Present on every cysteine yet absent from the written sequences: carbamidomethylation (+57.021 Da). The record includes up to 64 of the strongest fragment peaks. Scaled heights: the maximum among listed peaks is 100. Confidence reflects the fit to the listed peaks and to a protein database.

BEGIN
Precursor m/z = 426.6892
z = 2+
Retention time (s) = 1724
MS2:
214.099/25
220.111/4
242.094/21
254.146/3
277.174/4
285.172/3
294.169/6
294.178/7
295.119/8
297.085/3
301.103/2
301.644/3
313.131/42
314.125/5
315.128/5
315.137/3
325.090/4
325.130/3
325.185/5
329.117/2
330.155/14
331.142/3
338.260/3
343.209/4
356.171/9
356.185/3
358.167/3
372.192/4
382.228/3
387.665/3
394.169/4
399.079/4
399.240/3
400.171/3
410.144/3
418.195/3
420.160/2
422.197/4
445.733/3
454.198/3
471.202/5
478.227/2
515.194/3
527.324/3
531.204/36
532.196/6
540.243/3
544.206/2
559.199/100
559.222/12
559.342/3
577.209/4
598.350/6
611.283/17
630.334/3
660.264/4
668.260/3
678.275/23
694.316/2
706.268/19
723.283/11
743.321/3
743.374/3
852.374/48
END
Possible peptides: not identified
Precursor neutral mass: 851.364 Da

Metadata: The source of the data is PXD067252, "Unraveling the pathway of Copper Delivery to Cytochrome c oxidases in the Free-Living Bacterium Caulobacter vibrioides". Sample source (organism): Caulobacter vibrioides NA1000. Conditions of this sample: strain: NA1000; material: whole cells. Digestion of the proteins employed trypsin. The spectra were recorded on timsTOF Pro.